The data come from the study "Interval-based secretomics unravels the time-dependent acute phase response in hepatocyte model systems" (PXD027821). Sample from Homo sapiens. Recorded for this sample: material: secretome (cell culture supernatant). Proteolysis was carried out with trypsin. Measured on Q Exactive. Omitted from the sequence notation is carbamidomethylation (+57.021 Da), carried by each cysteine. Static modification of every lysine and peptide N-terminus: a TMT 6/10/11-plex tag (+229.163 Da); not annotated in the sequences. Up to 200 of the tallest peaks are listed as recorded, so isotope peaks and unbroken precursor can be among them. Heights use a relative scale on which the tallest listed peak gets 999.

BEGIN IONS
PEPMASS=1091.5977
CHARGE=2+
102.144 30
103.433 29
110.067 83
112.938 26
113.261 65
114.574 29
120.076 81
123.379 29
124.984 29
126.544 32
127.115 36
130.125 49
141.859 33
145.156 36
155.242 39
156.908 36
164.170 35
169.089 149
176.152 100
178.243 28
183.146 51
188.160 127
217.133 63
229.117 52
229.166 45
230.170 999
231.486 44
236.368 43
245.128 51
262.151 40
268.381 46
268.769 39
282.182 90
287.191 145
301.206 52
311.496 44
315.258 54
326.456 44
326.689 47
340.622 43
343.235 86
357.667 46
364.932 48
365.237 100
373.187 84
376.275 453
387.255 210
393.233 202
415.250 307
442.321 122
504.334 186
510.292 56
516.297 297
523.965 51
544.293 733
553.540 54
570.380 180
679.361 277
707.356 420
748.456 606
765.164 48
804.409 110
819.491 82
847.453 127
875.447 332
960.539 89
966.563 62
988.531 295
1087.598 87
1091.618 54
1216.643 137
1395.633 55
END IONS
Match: GQEYPAIVEFAPFQK (99%)
Modified residues: only the fixed ones
Molecular formula: C98[13C]8H158N20[15N]2O27
Monoisotopic mass: 2181.1876 Da
Bond coverage: 13 of 14
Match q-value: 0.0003
Protein: Regulator of nonsense transcripts 3B (UPF3B, Q9BZI7)
Position in protein: 124-138
Organism: Homo sapiens
Measured neutral mass: 2181.181 Da
What each peak is: 376.275 [y1], 504.334 [y2], 748.456 [y4], 819.491 [y5], 966.563 [y6], 287.191 [b1], 415.250 [b2], 544.293 [b3], 707.356 [b4], 804.409 [b5], 875.447 [b6], 988.531 [b7], 1087.598 [b8], 1216.643 [b9], 387.255 [a2], 516.297 [a3], 679.361 [a4], 847.453 [a6], 960.539 [a7], 217.133 [internal PF-CO], 229.117 [internal VE], 245.128 [internal PF], 282.182 [internal PAI], 373.187 [internal PFQ], 510.292 [internal PAIVE], 230.170 [cleaved tag]